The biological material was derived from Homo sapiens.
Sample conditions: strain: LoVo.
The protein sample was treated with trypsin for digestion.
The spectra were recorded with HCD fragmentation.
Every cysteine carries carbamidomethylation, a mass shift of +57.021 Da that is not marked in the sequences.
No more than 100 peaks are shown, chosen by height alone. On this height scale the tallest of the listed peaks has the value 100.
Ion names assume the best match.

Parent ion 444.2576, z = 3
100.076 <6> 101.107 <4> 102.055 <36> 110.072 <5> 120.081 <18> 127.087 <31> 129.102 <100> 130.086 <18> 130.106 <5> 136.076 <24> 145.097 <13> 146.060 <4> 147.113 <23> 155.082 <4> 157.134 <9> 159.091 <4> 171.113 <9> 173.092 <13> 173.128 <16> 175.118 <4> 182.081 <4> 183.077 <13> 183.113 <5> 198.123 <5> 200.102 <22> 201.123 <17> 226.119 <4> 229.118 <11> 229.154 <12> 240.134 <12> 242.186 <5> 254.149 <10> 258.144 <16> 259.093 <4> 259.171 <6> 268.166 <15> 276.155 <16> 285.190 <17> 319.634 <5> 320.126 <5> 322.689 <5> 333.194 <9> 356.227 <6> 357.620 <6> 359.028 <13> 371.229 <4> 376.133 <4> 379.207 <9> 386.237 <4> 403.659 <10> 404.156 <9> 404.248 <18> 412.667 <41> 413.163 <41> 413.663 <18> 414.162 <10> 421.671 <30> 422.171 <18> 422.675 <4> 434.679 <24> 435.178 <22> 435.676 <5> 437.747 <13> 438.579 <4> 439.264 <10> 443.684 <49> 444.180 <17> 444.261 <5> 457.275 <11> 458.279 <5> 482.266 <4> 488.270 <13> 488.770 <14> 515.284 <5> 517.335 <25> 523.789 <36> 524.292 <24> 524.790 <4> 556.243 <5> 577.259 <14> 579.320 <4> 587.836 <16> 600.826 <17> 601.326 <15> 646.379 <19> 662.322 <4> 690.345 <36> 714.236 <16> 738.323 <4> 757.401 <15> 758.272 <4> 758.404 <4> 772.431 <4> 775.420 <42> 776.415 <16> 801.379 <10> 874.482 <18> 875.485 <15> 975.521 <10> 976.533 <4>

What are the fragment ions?
147.113 = y(1) +K, 276.155 = y(2) +E, 404.248 = y(3) +K, 517.335 = y(4) +L, 259.171 = y(4)++, 646.379 = y(5) +E, 775.420 = y(6) +E, 874.482 = y(7) +V, 437.747 = y(7)++, 975.521 = y(8) +T, 488.270 = y(8)++, 523.789 = y(9)++ +A, 587.836 = y(10)++ +K, 285.190 = b(2) +[+43.0058]-IK, 356.227 = b(3) +A, 457.275 = b(4) +T, 130.086 = y(1)-NH3, 258.144 = y(2)-H2O, 386.237 = y(3)-H2O, 757.401 = y(6)-H2O, 379.207 = y(6)-H2O++, 515.284 = y(9)-NH3++, 579.320 = y(10)-NH3++, 268.166 = b(2)-NH3, 439.264 = b(4)-H2O, 129.102 = a(1), 438.579 = prec-NH3+++, 145.097 = internal AT-CO, 155.082 = internal AT-H2O, 173.092 = internal AT, 173.128 = internal TV-CO, 183.113 = internal TV-H2O, 201.123 = internal TV, 229.118 = internal VE, 242.186 = internal LK, 259.093 = internal EE, 371.229 = internal ELK, 101.107 = imm(K), 102.055 = imm(E), 130.106 = a(1) isotope, 458.279 = b(4) isotope, 488.770 = y(8)++ isotope, 524.292 = y(9)++ isotope, 524.790 = y(9)++ 2nd isotope, 758.404 = y(6)-H2O isotope, 875.485 = y(7) isotope, 976.533 = y(8) isotope

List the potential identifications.
[+43.0058]-IKATVEELKEK (confidence 0.99)